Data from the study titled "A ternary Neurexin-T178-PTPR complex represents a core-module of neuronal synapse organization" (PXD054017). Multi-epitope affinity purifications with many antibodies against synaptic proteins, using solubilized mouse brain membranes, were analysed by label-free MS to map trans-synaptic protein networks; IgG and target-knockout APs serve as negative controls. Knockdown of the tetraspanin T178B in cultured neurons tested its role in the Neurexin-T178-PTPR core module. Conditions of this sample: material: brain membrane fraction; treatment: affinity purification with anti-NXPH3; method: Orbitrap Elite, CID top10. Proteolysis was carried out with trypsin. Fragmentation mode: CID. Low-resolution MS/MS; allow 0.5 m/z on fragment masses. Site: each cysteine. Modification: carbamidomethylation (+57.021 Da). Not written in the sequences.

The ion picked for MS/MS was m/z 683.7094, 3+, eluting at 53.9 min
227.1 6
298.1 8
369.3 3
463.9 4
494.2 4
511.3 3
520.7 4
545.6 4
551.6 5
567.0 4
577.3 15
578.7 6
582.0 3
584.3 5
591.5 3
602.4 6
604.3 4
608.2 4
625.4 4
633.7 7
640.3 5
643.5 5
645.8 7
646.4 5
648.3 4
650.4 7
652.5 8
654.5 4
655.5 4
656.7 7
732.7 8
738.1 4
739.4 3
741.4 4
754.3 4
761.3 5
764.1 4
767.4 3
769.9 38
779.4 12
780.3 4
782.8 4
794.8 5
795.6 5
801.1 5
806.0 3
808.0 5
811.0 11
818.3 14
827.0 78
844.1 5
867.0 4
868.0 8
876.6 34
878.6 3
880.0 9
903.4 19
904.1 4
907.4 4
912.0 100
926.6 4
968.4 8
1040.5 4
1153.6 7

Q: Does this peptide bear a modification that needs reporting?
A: Yes, this peptide has oxidation on M12.

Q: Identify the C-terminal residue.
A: K (lysine).

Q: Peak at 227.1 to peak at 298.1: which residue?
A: The difference is 71.0, which corresponds to alanine (A), residue mass 71.0.

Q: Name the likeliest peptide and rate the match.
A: ILAVNGQSIINM[+15.9949]PHADIVK [high, 99%]

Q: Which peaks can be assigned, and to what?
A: 779.4 y7, 1040.5 y9, 520.7 y9 2+, 1153.6 y10, 577.3 y10 2+, 741.4 y13 2+, 769.9 y14 2+, 827.0 y15 2+, 876.6 y16 2+, 912.0 y17 2+, 968.4 y18 2+, 227.1 b2, 298.1 b3, 511.3 b5, 494.2 b5-NH3, 732.7 y13-H2O 2+ or y13-NH3 2+, 818.3 y15-H2O 2+ or y15-NH3 2+, 903.4 y17-H2O 2+ or y17-NH3 2+, 780.3 y7 iso1